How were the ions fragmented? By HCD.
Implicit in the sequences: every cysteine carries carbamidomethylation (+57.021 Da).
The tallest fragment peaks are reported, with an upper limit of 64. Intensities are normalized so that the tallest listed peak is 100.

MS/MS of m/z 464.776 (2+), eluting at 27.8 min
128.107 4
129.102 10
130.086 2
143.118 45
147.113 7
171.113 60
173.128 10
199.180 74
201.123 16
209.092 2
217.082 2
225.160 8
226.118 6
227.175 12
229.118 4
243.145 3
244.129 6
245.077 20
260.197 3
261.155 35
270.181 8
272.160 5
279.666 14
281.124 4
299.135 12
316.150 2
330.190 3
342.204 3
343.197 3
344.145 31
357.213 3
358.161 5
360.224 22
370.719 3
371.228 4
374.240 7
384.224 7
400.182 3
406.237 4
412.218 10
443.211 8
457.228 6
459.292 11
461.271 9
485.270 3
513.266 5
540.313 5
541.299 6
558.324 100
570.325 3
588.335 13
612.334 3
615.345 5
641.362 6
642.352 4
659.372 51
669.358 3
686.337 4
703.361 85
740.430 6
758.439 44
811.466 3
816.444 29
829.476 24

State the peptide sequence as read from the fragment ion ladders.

The 2+ precursor at m/z 464.776 corresponds to a neutral mass of 927.537 Da.

Reading from the C-terminal end, the y series starts at water plus a proton (19.018):
y1 147.113: +128.095 = K
y2 260.197: +113.084 = L/I
y3 374.240: +114.043 = N
y4 461.271: +87.031 = S
y5 558.324: +97.053 = P
y6 659.372: +101.048 = T
y7 758.439: +99.067 = V
y8 829.476: +71.037 = A
Spacing between the final y ion and MH+: 99.07 = V

b ions in order from the N-terminus, measured from a proton (1.007):
b2 171.113: +170.106 = a gap (could be A + V, or G + L/I, in either order)
b3 270.181: +99.068 = V
b4 371.228: +101.047 = T
b? 669.358: +298.130 = unidentified residues
How far from the last b ion to MH+ minus water? 241.18 = a gap (could be K + L/I, in either order)

The spectrum matches VAVTPSNLK, whose calculated mass is 927.539 Da. The mass differences alone cannot distinguish L from I.

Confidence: very strong, 99%
Peaks accounted for:
129.10  y(1)-H2O+
130.09  y(1)-NH3+
143.12  a(2)+
147.11  y(1)+
171.11  b(2)+
173.13  internal-VT-CO
201.12  internal-VT
260.20  y(2)+
270.18  b(3)+
272.16  internal-AVT
279.67  y(5)++
281.12  internal-PSN-H2O
299.14  internal-PSN
330.19  y(6)++
357.21  y(3)-NH3+
370.72  y(7)-H2O++
371.23  b(4)+
374.24  y(3)+
400.18  internal-TPSN
406.24  y(8)-H2O++
412.22  internal-PSNL
461.27  y(4)+
540.31  y(5)-H2O+
541.30  y(5)-NH3+
558.32  y(5)+
641.36  y(6)-H2O+
659.37  y(6)+
669.36  b(7)+
740.43  y(7)-H2O+
758.44  y(7)+
811.47  y(8)-H2O+
829.48  y(8)+